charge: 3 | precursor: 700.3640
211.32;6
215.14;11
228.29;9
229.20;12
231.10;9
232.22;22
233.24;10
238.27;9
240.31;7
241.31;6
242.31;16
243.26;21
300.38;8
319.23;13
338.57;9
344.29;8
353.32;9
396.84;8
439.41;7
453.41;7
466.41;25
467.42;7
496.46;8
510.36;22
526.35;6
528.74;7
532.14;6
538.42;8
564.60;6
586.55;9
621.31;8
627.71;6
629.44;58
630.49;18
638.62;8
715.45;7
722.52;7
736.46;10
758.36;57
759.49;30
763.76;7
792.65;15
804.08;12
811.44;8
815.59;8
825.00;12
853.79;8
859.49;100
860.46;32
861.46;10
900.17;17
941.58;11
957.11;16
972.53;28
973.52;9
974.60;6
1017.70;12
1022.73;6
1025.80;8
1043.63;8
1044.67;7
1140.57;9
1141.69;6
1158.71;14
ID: SGGKKQELIDALTEYFSGR
P(correct): 99%
Elemental formula: C92H147N25O31
Precursor mass error: +0.3 ppm
Matched intensity: 57%
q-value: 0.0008
Source protein: X-ray repair cross-complementing protein 5 (XRCC6, O93257)
Residues: 614-632
Species: Gallus gallus
Precursor neutral mass: 2098.070 Da
Order taken from the database: S1-Q6, G18-R19
Peak labels: y2-NH3 (215.14); y2 (232.22); y3 (319.23); y4 (466.41); y4 13C (467.42); b10²⁺ (528.74); b11²⁺ (564.60); b6 (586.55); b12²⁺ (621.31); y5 (629.44); y5 13C (630.49); b7 (715.45); y6 (758.36); y6 13C (759.49); b8-NH3 (811.44); y7 (859.49); y7 13C (860.46); b9 (941.58); y8 (972.53); y8 13C (973.52); y9 (1043.63); y10-H2O (1140.57); y10-H2O 13C (1141.69); y10 (1158.71)

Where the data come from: Organism of origin: Gallus gallus. Digestion: trypsin. The experiment used LTQ Orbitrap Velos as its mass spectrometer. Expect fragment mass errors of up to 0.5 m/z.